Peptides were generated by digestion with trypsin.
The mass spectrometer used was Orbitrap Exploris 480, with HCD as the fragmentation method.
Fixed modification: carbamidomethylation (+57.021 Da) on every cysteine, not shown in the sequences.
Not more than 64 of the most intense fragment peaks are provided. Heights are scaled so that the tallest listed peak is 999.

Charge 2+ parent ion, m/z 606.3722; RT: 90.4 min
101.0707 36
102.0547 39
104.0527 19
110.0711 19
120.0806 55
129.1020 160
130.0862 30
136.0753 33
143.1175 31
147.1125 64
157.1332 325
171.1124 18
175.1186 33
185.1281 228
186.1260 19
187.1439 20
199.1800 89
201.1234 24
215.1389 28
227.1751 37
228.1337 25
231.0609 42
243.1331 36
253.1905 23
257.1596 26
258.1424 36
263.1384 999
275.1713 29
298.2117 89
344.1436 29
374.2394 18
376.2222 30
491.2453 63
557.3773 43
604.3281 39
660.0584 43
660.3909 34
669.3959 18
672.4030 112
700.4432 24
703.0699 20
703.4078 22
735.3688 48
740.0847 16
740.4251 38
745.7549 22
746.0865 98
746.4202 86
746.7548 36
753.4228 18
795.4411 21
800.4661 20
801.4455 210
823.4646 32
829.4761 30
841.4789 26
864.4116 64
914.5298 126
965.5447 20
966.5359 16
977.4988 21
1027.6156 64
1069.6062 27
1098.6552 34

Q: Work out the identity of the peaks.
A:
| m/z | ion |
|---|---|
| 102.0547 | immonium E |
| 157.1332 | a2 |
| 175.1186 | y1 |
| 185.1281 | b2 |
| 298.2117 | b3 |
| 557.3773 | y5 |
| 672.4030 | y6 |
| 801.4455 | y7 |
| 914.5298 | y8 |
| 1027.6156 | y9 |
| 1098.6552 | y10 |

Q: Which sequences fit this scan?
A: {"IALLEN[+0.9840]GVIIR": 0.99}

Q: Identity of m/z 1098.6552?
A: m/z 1098.6552, ion y10, the last 10 residues (ALLENGVIIR), charge 1+.

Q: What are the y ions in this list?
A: y1, y5, y6, y7, y8, y9 and y10.

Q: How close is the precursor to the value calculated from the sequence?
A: Using the theoretical m/z of 606.3715, one obtains an error of +1.1 ppm.

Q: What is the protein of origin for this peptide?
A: ATP-binding protein (BT_4318, Q89ZQ8, Bacteroides thetaiotaomicron), residues 203 to 213; the same sequence is also encoded elsewhere (other genes: 2).